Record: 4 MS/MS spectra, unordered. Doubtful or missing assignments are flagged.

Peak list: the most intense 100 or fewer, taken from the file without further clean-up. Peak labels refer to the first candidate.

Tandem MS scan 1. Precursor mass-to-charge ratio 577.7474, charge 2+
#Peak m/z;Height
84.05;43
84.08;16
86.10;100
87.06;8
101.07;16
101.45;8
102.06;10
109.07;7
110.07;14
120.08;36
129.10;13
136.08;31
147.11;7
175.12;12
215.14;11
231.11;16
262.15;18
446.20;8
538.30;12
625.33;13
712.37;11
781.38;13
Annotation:
y1 +R: 175.12
y2 +S: 262.15
y4 +YL: 538.30
y5 +S: 625.33
y6 +S: 712.37
y7-H3PO4: 781.38
a1: 101.07
immonium L/I: 86.10
immonium F: 120.08
immonium Y: 136.08
Peptide: QFS[Phospho]SSYLSR (85%) / QFSS[Phospho]SYLSR (10%)
Localization is not certain.
Protein's organism: Homo sapiens; Observed mass: 1153.480 Da

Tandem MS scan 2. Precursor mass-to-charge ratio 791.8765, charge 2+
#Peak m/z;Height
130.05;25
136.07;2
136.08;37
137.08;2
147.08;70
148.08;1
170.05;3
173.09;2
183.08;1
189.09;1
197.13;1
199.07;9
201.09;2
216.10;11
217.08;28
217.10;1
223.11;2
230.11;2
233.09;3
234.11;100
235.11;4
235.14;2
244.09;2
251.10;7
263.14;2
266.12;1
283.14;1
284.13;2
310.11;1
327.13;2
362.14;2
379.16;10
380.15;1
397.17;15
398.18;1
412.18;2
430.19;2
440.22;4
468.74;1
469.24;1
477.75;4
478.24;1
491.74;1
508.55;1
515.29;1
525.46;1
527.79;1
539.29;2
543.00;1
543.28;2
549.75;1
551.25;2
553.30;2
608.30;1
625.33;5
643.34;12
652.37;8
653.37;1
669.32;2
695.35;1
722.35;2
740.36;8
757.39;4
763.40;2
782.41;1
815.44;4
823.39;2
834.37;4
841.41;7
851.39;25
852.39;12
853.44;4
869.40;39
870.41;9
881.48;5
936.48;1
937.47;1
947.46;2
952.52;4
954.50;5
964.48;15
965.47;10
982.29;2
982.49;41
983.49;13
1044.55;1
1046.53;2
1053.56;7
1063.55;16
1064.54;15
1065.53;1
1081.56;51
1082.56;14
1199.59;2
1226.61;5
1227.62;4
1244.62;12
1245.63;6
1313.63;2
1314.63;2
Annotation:
y1 +K: 147.08
b5: 669.32
b7 +LS: 869.40
b8 +I: 982.49
y1-NH3: 130.05
b5-NH3: 652.37
b7-H2O: 851.39
b8-H2O: 964.48
b9-H3PO4: 1044.55
a2: 199.07
a7: 841.41
a8: 954.50
b5-NH3 isotope: 653.37
b7 isotope: 870.41
b8 isotope: 983.49
Peptide: LLS[Phospho]M[Oxidation]KLSIC[Carbamidomethyl]FM[Oxidation]K (45%) / MHEAC[Carbamidomethyl]LLQRC[Carbamidomethyl]HK (20%)
Different peptides fit this precursor.
Observed mass: 1581.738 Da

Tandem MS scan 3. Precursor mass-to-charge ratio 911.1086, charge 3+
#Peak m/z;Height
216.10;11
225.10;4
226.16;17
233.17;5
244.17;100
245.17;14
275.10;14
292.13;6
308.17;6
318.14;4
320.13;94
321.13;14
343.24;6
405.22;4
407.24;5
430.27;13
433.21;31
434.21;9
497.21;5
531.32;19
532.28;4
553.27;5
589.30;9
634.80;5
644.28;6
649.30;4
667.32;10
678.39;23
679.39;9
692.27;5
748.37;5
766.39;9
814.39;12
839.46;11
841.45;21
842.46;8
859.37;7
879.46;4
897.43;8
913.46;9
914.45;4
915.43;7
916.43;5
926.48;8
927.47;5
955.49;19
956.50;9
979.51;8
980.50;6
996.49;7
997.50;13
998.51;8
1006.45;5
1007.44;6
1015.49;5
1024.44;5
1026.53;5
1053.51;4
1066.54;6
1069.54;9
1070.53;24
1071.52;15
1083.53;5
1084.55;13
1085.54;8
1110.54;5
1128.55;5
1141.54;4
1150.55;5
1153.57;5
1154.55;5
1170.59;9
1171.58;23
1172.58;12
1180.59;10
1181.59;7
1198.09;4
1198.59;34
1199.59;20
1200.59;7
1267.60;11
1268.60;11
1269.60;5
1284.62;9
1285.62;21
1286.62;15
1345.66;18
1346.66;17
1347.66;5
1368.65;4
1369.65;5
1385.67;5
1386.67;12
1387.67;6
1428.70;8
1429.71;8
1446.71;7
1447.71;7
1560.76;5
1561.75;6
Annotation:
y10: 1070.53
y12 3+ +PE: 433.21
y17 2+: 913.46
b21 2+: 1171.58
y2-H2O: 244.17
y8-H2O: 841.45
y9-H2O: 955.49
b2-H3PO4: 226.16
y4-NH3 or y8 2+: 430.27
y9-H2O isotope: 956.50
y10 isotope: 1071.52
Peptide: RS[Phospho]LRPESMNAGRPEPNQLGNGKSR (50%) / RSLRPES[Phospho]MNAGRPEPNQLGNGKSR (20%) / RSLRPESMNAGRPEPNQLGNGKS[Phospho]R (15%)
Localization is not certain.
Observed mass: 2730.304 Da

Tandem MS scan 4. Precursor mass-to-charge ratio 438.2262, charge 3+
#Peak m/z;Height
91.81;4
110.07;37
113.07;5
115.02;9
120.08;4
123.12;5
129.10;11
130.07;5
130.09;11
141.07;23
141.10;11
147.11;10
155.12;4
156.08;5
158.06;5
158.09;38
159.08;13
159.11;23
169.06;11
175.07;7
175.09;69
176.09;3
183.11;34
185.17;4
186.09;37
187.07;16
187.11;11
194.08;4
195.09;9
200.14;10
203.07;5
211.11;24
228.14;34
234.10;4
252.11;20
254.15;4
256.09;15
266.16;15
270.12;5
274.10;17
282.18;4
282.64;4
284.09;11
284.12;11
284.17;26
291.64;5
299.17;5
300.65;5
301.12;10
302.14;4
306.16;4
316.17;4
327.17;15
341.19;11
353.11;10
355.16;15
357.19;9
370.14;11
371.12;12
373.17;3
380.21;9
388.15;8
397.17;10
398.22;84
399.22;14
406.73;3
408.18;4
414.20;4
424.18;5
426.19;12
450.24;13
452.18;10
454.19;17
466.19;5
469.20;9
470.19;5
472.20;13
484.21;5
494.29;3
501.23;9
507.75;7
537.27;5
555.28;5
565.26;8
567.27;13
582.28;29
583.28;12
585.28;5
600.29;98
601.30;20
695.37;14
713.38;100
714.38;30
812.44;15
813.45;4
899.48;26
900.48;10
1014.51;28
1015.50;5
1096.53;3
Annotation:
y1 +K: 147.11
y2 +H: 284.17
y3 +S: 371.12
y5 +SP: 555.28
b2 +GQ: 186.09
b4 2+ +RG: 200.14
b6 2+ +DS: 301.12
y1-H2O: 129.10
y1-NH3: 130.09
y2-H2O: 266.16
y3-H2O: 353.11
y4-H2O: 450.24
y5-H2O: 537.27
b2-NH3: 169.06
a2: 158.09
immonium H: 110.07
Peptide: GQRGDSRSPSHK with an M+1 precursor (80%) / AFPLQRMLT[Phospho]R (15%)
Different peptides fit this precursor.
Observed mass: 1311.657 Da (M+1 peak)

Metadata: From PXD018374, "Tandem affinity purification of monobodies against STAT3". The sample comes from Homo sapiens. Tandem affinity purification of tagged monobodies against STAT3 from two human leukemia cell lines to test target specificity. Each lane of the SDS-PAGE gel was cut into 4 slices, giving 16 samples. The design is an affinity-enrichment experiment using two monobodies in Jurkat and K562 cells. Data were collected on Q Exactive. Fragments were measured at unit resolution, so match them within 0.5 m/z.